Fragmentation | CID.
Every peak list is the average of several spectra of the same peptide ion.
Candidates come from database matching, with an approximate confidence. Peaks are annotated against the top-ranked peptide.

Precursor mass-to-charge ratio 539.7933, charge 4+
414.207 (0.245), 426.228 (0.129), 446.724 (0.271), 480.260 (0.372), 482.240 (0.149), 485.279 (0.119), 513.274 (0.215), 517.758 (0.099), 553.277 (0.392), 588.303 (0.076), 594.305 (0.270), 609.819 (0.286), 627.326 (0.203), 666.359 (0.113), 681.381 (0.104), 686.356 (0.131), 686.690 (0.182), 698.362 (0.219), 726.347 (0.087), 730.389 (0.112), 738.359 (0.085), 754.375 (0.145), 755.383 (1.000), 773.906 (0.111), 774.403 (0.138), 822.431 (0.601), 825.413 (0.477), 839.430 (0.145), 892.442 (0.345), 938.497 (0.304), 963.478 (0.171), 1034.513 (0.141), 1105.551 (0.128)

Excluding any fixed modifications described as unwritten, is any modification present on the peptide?
Nope.

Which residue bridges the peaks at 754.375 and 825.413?
Between the peaks lies a gap of 71.038, matching alanine (A), for which the residue mass is 71.037.

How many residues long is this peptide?
Residue count: 21.

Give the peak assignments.
480.26 y4, 627.33 y5, 698.36 y6, 755.38 y7, 892.44 y8, 446.72 y8++, 963.48 y9, 482.24 y9++, 1034.51 y10, 517.76 y10++, 1105.55 y11, 553.28 y11++, 609.82 y12++, 666.36 y13++, 730.39 y15++, 773.91 y16++, 822.43 y17++, 594.31 y18+++, 686.36 y20+++, 513.27 b4, 754.38 b7, 825.41 b8, 938.50 b9, 738.36 y7-NH3, 485.28 a4, 414.21 int(YLH), 426.23 int(PSGAL), 686.69 y20+++ isotope, 774.40 y16++ isotope

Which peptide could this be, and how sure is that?
VYLHPSGALLAAAHGAFPAHR
Confidence: very strong, 99%
Other possibilities: none